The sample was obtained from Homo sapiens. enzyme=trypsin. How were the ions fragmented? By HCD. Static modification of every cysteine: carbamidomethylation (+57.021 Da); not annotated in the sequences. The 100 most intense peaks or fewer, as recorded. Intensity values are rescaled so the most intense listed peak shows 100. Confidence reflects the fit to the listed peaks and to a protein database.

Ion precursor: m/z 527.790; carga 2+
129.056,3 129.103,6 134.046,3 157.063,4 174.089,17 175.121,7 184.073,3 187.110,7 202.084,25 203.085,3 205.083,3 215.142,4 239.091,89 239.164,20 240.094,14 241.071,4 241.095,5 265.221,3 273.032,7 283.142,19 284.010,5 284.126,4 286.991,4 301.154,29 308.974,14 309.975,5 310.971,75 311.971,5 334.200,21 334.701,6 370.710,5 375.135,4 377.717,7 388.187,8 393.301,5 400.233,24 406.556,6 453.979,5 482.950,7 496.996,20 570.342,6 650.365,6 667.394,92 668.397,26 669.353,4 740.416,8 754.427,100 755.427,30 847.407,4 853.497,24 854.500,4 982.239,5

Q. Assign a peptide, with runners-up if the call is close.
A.
* NSVSPGLPQR: 0.99

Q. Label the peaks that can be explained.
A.
* 174.089 = a_2
* 175.121 = y_1
* 184.073 = b_2-18
* 187.110 = int SV
* 202.084 = b_2
* 203.085 = b_2 iso1
* 283.142 = b_3-18
* 284.126 = b_3-17
* 301.154 = b_3
* 334.200 = y_6^2
* 334.701 = y_6^2 iso1
* 377.717 = y_7^2
* 388.187 = b_4
* 400.233 = y_3
* 570.342 = y_5
* 650.365 = y_6-17
* 667.394 = y_6
* 668.397 = y_6 iso1
* 754.427 = y_7
* 755.427 = y_7 iso1
* 853.497 = y_8
* 854.500 = y_8 iso1

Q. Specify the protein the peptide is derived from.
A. Myocyte-specific enhancer factor 2D (MEF2D, Q14814), residues 189 to 198.

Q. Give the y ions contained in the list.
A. y1, y3, y5, y6, y7 and y8.

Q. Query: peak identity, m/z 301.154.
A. m/z 301.154, ion b_3, the first 3 residues (NSV), charge 1+.